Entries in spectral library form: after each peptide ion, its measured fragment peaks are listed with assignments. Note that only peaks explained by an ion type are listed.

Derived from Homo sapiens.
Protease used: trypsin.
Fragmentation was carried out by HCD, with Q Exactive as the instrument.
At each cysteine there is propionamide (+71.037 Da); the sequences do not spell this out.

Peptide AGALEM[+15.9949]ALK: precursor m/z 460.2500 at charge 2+
84.045	7	Imm-E-H2O
84.081	9	Imm-K-NH3
86.097	100	Imm-L/I
101.071	17	a2
102.055	6	Imm-E
104.053	4	Imm-M
129.066	19	b2
129.102	11	y1-H2O
130.086	7	y1-NH3
147.113	14	y1
200.103	12	b3
242.149	3	int. GAL
260.196	4	y2
331.233	3	y3
414.271	3	y4-CH4SO
478.268	3	y4
543.313	5	y5-CH4SO
607.312	10	y5
656.399	5	y6-CH4SO
720.395	6	y6
727.433	3	y7-CH4SO
784.453	3	y8-CH4SO
848.454	3	y8
Assignment confidence: very strong

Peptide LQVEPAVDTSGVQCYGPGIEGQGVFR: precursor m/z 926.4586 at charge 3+
201.123	6	int. VE-CO
212.102	7	int. GPG
225.124	10	b2-NH3
229.118	7	int. VE
242.150	67	b2
268.166	13	int. PAV
322.187	17	y2
341.218	21	b3
357.177	7	int. QVE
383.193	18	int. PAVD
395.139	6	int. CYG
397.209	8	int. VEPA
442.266	6	a4
470.261	19	b4
478.278	19	y4
484.242	8	int. PAVDT
530.284	33	y10++
558.793	8	y11++
606.333	6	y5
638.350	8	b6
663.358	50	y6
782.374	6	y14-H2O++
792.401	74	y7
905.487	15	y8
962.510	21	y9
1059.560	72	y10
1097.554	10	b11
1098.563	11	y11-H2O
1116.583	100	y11
1196.623	7	b12
1279.643	37	y12
1453.691	33	y13
1581.741	12	y14
Assignment confidence: very strong